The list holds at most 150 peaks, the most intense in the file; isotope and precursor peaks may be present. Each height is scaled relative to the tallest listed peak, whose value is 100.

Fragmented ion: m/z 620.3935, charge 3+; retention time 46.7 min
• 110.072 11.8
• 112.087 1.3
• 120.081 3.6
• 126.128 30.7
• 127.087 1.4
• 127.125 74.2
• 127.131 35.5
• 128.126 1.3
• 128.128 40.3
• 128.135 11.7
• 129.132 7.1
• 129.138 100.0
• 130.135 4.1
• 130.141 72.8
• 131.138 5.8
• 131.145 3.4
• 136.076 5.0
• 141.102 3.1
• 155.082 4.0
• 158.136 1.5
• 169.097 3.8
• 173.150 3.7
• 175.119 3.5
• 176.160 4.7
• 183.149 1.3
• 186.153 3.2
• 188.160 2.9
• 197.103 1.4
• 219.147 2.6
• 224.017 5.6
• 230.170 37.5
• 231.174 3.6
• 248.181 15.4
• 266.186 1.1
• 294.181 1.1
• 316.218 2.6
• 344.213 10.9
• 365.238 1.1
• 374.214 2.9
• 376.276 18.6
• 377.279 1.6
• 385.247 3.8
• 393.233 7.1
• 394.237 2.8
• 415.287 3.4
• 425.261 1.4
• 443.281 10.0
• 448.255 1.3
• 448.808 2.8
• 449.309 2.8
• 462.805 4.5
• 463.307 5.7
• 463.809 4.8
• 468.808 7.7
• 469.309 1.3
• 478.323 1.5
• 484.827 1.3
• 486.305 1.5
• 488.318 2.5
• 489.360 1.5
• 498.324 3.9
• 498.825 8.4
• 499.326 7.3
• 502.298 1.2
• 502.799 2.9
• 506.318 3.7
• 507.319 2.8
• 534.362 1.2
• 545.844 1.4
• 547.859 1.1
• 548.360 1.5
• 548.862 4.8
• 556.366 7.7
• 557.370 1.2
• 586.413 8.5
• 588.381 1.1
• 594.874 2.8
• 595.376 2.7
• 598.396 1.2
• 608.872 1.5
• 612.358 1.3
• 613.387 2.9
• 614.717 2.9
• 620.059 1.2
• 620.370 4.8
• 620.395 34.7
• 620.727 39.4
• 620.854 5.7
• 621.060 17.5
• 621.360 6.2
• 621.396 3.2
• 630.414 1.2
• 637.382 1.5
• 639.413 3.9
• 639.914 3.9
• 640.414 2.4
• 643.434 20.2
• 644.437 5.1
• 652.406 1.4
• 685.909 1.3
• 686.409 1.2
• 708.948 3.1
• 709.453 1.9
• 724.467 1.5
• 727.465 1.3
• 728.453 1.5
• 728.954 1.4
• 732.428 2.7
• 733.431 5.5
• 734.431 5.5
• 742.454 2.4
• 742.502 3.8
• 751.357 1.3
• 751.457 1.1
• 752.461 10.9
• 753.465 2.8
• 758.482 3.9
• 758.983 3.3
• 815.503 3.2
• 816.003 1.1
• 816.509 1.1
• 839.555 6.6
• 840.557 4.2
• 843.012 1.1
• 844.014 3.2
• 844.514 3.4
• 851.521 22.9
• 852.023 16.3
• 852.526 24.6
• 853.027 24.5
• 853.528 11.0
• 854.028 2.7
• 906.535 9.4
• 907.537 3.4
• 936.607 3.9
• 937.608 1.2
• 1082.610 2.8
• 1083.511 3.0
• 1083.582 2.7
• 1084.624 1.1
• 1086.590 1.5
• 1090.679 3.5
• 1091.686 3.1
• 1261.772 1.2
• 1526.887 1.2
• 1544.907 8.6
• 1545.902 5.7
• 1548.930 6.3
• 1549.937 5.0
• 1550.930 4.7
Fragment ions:
112.087: imm. R-NH3
126.128: tag reporter
127.125: tag reporter
127.131: tag reporter
128.126: tag reporter
128.128: tag reporter
128.135: tag reporter
129.132: tag reporter
129.138: tag reporter
130.135: tag reporter
130.141: tag reporter
131.138: tag reporter
131.145: tag reporter
230.170: intact tag
231.174: intact tag+i
294.181: internal PPV
316.218: a1
344.213: b1
376.276: y1
377.279: y1+i
385.247: b5^2
415.287: a2
425.261: b6-NH3^2
443.281: b2
448.255: internal PGPPV
468.808: y7^2
469.309: y7^2+i
489.360: y2
502.298: b8-NH3^2
545.844: y9^2
556.366: b3
557.370: b3+i
586.413: y3
608.872: b10^2
613.387: b4
614.717: p-NH3^3
620.395: p^3
620.727: p^3+i
621.060: p^3+2i
621.396: p^3+3i
637.382: b11^2
643.434: y4
644.437: y4+i
652.406: y11^2
685.909: b12^2
686.409: b12^2+i
708.948: y12^2
709.453: y12^2+i
742.454: b13^2
742.502: y5
752.461: b5-NH3
753.465: b5-NH3+i
758.482: y13^2
758.983: y13^2+i
839.555: y6
840.557: y6+i
906.535: b7-NH3
907.537: b7-NH3+i
936.607: y7
937.608: y7+i
1090.679: y9
1091.686: y9+i
Sequence: (tmt)-NVLGRPGPPVGPIK(tmt)
Reliability: very high
Modified residues: a TMT 6/10/11-plex tag on the N-terminus and a TMT 6/10/11-plex tag on K14
Chemical formula: C80[13C]8H149N21[15N]2O20
Monoisotopic mass: 1858.1558 Da
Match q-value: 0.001
Source protein: Titin (Ttn, A2ASS6)
Position in protein: 18001-18014
Precursor neutral mass: 1858.159 Da

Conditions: organism=Mus musculus. Sample details: strain: C57BL/6J; material: heart left ventricle. Cleaved with trypsin. The peptide ions were fragmented by HCD; the mass spectrometer was Q Exactive.